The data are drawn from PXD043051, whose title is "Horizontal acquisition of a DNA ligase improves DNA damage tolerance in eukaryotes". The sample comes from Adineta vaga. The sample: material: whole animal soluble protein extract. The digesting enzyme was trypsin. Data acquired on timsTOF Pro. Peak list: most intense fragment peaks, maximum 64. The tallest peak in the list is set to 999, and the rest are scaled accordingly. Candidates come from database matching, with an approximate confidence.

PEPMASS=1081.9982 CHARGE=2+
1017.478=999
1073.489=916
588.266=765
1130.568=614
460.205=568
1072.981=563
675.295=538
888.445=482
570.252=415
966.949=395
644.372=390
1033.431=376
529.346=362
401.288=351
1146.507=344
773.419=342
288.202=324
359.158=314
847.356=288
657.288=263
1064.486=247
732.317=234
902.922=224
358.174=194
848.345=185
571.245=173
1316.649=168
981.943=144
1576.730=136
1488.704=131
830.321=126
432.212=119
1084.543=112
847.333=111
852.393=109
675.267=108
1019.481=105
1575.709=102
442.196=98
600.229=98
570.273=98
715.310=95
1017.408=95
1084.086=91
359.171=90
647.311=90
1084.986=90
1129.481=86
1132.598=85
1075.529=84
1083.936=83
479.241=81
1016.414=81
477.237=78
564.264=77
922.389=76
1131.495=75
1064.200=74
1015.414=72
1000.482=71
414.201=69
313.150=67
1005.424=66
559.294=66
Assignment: TEQTQSGDWIEDEDQIIR
Confidence: high, 99%
Modifications: none; Chemical formula: C90H139N25O37; Calculated mass: 2161.9764 Da; Error: +2.5 ppm; Matched intensity: 80%; Bond coverage: 15 of 17; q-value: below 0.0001; Measured neutral mass: 2161.982 Da
Assignments:
288.202 y2
358.174 int. QTQ
359.158 b3
401.288 y3
432.212 a4
442.196 b4-H2O
460.205 b4
529.346 y4
570.252 b5-H2O
571.245 b5-NH3
588.266 b5
644.372 y5
657.288 b6-H2O
675.295 b6
732.317 b7
773.419 y6
830.321 b8-NH3
847.333 b8
852.393 y14^2
888.445 y7
902.922 y15^2
966.949 y16^2
1005.424 a9
1015.414 b9-H2O
1016.414 b9-H2O M+1
1017.408 b9-H2O M+2
1017.478 y8
1033.431 b9
1072.981 prec-H2O^2
1073.489 prec-NH3^2
1129.481 b10-NH3
1130.568 y9
1146.507 b10
1316.649 y10
1488.704 y12
1575.709 y13